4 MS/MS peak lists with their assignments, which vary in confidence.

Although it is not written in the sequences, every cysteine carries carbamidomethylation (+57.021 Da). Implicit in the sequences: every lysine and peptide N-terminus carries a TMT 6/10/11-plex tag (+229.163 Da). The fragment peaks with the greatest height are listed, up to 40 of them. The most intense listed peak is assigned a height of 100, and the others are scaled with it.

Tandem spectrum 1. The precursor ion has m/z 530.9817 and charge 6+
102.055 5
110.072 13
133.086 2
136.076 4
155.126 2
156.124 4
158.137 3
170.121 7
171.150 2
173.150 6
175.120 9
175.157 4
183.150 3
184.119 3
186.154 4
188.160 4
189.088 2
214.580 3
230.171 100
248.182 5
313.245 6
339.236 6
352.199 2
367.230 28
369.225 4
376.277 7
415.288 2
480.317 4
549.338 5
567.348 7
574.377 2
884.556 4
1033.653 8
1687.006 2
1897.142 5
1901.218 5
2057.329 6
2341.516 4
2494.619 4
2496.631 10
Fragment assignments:
- 102.06: imm(E)
- 110.07: imm(H)
- 175.12: y1
- 184.12: b1 2+
- 230.17: cleaved tag
- 339.24: a1
- 352.20: y3-NH3
- 367.23: b1
- 369.23: y3
- 480.32: b2
- 549.34: b3-H2O
- 567.35: b3
- 884.56: y6
- 1687.01: y11
- 1897.14: y13
ID: HLSESSGKPLSTKQEASKPPR 90%

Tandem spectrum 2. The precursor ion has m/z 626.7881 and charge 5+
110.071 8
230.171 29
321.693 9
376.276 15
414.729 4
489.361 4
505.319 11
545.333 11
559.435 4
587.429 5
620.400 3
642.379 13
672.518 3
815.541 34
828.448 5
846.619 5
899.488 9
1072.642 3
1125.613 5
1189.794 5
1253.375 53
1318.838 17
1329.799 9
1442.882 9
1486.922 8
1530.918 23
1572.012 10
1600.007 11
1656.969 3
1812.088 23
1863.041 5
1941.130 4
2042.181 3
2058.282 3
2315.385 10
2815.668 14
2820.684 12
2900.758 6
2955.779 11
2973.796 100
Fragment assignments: no ion series assigned
ID: not identified

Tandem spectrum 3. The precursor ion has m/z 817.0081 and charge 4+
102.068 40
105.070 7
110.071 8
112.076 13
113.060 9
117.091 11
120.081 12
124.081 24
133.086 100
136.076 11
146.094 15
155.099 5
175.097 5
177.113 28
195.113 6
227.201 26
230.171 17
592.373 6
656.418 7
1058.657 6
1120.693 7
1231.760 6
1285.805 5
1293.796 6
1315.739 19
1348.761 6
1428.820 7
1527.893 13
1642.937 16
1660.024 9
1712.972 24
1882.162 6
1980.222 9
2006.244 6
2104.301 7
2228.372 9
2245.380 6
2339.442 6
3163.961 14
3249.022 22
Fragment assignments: no ion series assigned
ID: unknown

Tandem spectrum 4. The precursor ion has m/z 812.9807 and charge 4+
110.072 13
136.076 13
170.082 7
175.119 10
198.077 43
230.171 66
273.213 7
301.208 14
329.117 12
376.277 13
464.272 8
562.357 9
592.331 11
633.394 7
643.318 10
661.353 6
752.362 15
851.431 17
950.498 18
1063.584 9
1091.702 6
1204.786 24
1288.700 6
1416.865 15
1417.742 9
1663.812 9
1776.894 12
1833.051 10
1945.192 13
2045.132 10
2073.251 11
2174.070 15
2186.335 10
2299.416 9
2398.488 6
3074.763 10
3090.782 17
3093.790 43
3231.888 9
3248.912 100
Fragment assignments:
- 136.08: imm(Y)
- 230.17: cleaved tag
- 273.21: a1
- 301.21: b1
- 376.28: y1
- 464.27: b2
- 562.36: y2
- 592.33: b3
- 633.39: y3
- 752.36: b4
- 851.43: b5
- 950.50: b6
- 1063.58: b7
- 1091.70: y5
- 1204.79: y6
- 1416.87: y8
- 1833.05: b12
- 1945.19: y11
- 2045.13: b14
- 2073.25: y12
- 2186.34: y13
- 2299.42: y14
- 2398.49: y15
- 3248.91: parent
ID: AYQCVVLLQGKNPDITKAWK 99%

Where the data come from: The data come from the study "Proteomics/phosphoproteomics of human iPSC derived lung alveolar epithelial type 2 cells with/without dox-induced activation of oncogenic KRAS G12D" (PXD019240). The analysed material came from Homo sapiens. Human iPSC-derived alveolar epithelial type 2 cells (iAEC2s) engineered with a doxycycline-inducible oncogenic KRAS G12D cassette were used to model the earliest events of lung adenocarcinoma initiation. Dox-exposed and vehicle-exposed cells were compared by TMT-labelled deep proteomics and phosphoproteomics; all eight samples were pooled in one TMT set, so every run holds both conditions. The proteins underwent trypsin digestion. MS/MS acquired on Q Exactive HF-X. Note that fragments of known charge are reported as if singly charged.